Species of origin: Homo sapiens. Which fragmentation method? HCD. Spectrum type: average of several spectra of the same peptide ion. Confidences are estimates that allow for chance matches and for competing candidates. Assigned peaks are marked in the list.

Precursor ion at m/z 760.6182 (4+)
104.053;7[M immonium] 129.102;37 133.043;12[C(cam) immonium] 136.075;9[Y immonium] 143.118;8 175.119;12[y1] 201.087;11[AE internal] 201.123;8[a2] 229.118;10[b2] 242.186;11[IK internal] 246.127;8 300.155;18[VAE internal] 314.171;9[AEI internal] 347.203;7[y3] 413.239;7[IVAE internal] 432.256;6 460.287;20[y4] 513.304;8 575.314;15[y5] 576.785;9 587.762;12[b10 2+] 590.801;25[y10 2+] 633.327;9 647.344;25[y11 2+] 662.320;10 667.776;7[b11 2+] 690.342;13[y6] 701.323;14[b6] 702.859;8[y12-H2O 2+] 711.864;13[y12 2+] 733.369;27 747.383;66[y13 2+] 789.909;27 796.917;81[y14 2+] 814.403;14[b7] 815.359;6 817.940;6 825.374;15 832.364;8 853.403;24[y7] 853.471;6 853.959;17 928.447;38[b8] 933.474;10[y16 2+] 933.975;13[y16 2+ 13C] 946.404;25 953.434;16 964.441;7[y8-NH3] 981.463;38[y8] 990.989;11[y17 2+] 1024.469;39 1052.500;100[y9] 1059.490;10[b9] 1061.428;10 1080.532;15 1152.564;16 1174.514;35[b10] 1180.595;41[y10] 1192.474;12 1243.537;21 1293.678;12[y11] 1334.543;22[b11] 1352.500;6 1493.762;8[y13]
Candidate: LDNSRDLNMDC[Carbamidomethyl]IVAEIKAQYDDIATR, probability 99%
Modifications: carbamidomethylation on C11; Elemental formula: C126H207N37O46S2; Calculated monoisotopic mass: 3038.4437 Da; Intensity explained: 69%; Bonds covered: 20 of 25; Protein: Keratin, type II cuticular Hb3 (KRT83, P78385); Taxon: Homo sapiens; Order not shown by the fragments: L1-D2, N3-D6, A24-T25